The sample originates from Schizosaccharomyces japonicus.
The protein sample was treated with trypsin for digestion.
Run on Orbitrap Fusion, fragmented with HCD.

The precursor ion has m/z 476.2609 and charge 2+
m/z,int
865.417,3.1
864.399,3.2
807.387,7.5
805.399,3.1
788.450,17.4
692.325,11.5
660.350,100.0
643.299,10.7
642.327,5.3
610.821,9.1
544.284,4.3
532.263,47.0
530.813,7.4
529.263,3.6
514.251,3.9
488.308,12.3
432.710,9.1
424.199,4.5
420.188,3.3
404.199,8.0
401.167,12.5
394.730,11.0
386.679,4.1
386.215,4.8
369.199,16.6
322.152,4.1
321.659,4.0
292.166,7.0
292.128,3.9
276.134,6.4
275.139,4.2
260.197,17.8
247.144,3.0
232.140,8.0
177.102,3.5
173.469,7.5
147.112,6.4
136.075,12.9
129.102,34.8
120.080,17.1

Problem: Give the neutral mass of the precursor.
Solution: 950.507 Da; that is (m/z − 1.00728) times 2.

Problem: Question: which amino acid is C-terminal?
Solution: Residue: lysine (K).

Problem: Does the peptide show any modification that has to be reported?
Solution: None to report.

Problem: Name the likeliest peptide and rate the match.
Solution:
#1 YKGDVEIK (0.98)

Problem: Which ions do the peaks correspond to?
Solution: {"y6": 660.350, "y1-H2O": 129.102, "y2": 260.197, "y7": 788.450, "Y immonium": 136.075, "GDVE internal": 401.167, "y4": 488.308, "b6": 692.325, "y7^2+": 394.730, "b2": 292.166, "y1": 147.112, "y7-NH3^2+": 386.215, "b2-NH3": 275.139}

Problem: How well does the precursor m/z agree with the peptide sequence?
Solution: Using the theoretical m/z of 476.2609, one obtains an error of -0.1 ppm.

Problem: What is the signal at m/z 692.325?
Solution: That peak, m/z 692.325, is b6: the first 6 residues (YKGDVE), charge 1+.

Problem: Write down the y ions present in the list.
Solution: y1, y2, y4, y6 and y7.

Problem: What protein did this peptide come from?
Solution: Glyceraldehyde-3-phosphate dehydrogenase (SJAG_06621, T0S2Y8), residues 56 to 63; it is shared, with other genes numbering 1.